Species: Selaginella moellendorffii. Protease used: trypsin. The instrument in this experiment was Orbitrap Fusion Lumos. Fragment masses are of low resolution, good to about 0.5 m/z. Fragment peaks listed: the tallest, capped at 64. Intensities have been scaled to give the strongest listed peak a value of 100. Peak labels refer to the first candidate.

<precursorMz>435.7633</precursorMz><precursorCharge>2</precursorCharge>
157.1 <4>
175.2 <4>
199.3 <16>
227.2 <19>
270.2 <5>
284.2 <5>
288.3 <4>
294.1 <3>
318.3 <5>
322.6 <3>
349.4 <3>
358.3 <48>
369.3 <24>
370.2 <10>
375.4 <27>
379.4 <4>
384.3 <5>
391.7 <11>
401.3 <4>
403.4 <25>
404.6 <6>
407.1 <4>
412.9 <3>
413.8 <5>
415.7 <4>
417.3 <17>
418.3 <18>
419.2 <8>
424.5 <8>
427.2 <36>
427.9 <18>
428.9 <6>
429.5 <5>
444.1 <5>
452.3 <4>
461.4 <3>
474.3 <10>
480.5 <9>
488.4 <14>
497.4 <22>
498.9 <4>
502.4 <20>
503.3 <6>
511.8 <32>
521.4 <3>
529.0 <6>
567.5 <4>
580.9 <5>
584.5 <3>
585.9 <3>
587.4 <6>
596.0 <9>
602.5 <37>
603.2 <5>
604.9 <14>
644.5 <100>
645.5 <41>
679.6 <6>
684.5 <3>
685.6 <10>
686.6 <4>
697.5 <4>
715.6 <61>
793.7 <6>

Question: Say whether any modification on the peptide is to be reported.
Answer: No.

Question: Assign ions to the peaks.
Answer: 175.2 = y1, 369.3 = y3, 587.4 = y5, 644.5 = y6, 227.2 = b2, 284.2 = b3, 502.4 = b5, 157.1 = y1-H2O, 199.3 = a2, 403.4 = a4, 427.2 = prec-H2O++, 503.3 = b5 13C, 645.5 = y6 13C

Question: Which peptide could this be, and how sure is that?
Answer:
  LLGFAPPR (probable, 90%)

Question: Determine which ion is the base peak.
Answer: That peak, m/z 644.5, is y6: the last 6 residues (GFAPPR), charge 1+.